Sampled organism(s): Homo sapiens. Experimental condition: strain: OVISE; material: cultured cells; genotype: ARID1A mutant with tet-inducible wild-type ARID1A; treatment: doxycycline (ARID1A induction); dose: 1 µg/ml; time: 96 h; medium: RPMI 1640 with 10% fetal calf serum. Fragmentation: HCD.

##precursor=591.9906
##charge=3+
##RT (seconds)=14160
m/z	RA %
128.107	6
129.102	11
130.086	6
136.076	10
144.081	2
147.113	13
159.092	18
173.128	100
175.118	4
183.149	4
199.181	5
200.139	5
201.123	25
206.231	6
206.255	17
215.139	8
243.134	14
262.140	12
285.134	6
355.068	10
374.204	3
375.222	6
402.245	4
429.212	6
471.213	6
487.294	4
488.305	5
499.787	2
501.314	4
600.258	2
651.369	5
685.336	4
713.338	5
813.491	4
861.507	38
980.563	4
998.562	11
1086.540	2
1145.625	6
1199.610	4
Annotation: 147.113 (y(1) +K), 262.140 (y(2) +D), 375.222 (y(3) +L), 488.305 (y(4) +L), 651.369 (y(5) +Y), 861.507 (y(7) +PL), 998.562 (y(8) +H), 499.787 (y(8)++), 1145.625 (y(9) +F), 201.123 (b(2) +SL), 129.102 (y(1)-H2O), 130.086 (y(1)-NH3), 980.563 (y(8)-H2O), 173.128 (a(2)), 215.139 (int(LE-CO)), 243.134 (int(LE)), 285.134 (int(FH)), 374.204 (int(PLY)), 429.212 (int(LEW)), 471.213 (int(WFH)), 487.294 (int(PLYL)), 600.258 (int(EWFH)), 136.076 (immonium Y), 159.092 (immonium W)
Peptide candidates:
1. SLLEWFHPLYLLDK (prob. 0.99)
PTMs: none
Calculated monoisotopic mass: 1772.9501 Da
Share of listed intensity explained: 79%
Bonds covered: 9 of 13
Observed mass: 1772.950 Da